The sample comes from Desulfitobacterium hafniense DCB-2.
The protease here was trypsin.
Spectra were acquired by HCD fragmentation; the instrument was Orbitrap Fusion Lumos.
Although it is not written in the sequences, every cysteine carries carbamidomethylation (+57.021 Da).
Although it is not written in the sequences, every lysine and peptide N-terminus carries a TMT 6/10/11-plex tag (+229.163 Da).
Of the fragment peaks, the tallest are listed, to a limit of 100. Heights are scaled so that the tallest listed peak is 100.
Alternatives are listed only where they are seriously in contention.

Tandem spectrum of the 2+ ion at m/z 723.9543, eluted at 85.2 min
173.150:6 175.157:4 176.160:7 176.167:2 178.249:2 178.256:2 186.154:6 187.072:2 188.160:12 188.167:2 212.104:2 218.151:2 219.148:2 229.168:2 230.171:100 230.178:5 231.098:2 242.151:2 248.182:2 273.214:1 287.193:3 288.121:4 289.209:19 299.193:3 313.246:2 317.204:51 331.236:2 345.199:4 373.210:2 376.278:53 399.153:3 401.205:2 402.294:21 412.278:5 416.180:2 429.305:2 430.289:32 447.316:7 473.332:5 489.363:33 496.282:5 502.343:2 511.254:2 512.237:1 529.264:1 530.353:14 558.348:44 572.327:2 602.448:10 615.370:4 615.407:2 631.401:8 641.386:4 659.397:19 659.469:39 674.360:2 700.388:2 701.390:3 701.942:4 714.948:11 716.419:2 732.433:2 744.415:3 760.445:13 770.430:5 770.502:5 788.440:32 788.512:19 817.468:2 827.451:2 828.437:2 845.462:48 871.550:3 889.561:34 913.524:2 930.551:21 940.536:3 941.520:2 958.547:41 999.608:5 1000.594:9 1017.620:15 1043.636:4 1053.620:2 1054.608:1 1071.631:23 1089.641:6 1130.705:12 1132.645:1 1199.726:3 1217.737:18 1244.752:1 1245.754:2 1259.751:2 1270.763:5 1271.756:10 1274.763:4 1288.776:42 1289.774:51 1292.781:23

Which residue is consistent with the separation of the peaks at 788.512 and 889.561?
Gap: 101.049 | Match: threonine (T) | Residue mass: 101.048

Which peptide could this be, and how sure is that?
SLQTEGLLK (confidence 0.99)

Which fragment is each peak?
376.278 [y1+] | 489.363 [y2+] | 602.448 [y3+] | 659.469 [y4+] | 788.512 [y5+] | 889.561 [y6+] | 1017.620 [y7+] | 1130.705 [y8+] | 317.204 [b1+] | 430.289 [b2+] | 558.348 [b3+] | 659.397 [b4+] | 788.440 [b5+] | 845.462 [b6+] | 958.547 [b7+] | 1071.631 [b8+] | 770.502 [y5-H2O+] | 871.550 [y6-H2O+] | 999.608 [y7-H2O+] | 1000.594 [y7-NH3+] | 412.278 [b2-H2O+] | 641.386 [b4-H2O+] | 770.430 [b5-H2O+] | 827.451 [b6-H2O+] | 828.437 [b6-NH3+] | 940.536 [b7-H2O+] | 941.520 [b7-NH3+] | 1053.620 [b8-H2O+] | 1054.608 [b8-NH3+] | 289.209 [a1+] | 402.294 [a2+] | 530.353 [a3+] | 631.401 [a4+] | 760.445 [a5+] | 817.468 [a6+] | 930.551 [a7+] | 1043.636 [a8+] | 714.948 [precursor-H2O++] | 187.072 [internal EG] | 231.098 [internal TE] | 242.151 [internal LQ] | 288.121 [internal TEG] | 401.205 [internal TEGL] | 416.180 [internal QTEG] | 230.171 [whole tag]

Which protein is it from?
ATPase AAA-2 domain protein (Dhaf_0389, B8G1T3), residues 721 to 729.

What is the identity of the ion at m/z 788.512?
The ion y5+ accounts for m/z 788.512: the last 5 residues (EGLLK), charge 1+.

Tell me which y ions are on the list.
y1, y2, y3, y4, y5, y6, y7 and y8.